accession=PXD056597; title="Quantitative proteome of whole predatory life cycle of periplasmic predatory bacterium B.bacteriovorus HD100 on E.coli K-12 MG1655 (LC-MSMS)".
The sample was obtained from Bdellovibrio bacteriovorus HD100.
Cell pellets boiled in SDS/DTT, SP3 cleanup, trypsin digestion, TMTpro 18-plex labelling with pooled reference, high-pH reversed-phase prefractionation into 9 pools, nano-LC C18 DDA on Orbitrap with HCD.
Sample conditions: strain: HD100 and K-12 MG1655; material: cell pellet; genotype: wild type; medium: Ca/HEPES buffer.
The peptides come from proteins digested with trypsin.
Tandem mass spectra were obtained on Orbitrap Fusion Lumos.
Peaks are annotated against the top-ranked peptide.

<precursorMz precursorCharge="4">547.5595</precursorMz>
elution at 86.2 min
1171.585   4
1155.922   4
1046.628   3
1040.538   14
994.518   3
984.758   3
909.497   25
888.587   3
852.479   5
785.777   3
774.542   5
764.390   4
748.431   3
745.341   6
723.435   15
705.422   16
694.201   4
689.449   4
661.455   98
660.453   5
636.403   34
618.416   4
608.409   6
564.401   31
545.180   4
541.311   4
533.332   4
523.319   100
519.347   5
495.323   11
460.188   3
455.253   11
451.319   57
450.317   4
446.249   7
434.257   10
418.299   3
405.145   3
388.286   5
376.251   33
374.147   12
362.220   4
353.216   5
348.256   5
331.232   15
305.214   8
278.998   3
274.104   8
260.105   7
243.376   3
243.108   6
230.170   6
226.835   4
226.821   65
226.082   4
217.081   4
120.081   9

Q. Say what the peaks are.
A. [(451.32, "y1"), (564.40, "y2"), (661.46, "y3"), (331.23, "y3++"), (774.54, "y4"), (888.59, "y5"), (376.25, "b1"), (523.32, "b2"), (636.40, "b3"), (723.44, "b4"), (852.48, "b5"), (909.50, "b6"), (1040.54, "b7"), (1171.59, "b8"), (705.42, "b4-H2O"), (348.26, "a1"), (495.32, "a2"), (608.41, "a3"), (217.08, "internal SE"), (243.11, "internal QN"), (260.11, "internal MQ"), (274.10, "internal SEG"), (374.15, "internal MQN"), (405.15, "internal SEGM"), (120.08, "Imm-F"), (305.21, "whole tag")]

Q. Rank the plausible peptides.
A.
1. [TMTpro]-AFISEGMMQNLPLK[TMTpro], 0.99

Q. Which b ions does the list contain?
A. b1, b2, b3, b4, b5, b6, b7 and b8.

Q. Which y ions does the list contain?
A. y1, y2, y3, y4 and y5.

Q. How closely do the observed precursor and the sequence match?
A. 0.0 ppm, based on a calculated m/z of 547.5595.

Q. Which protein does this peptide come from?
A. Histidine--tRNA ligase (hisS, P60913), residues 91 to 104.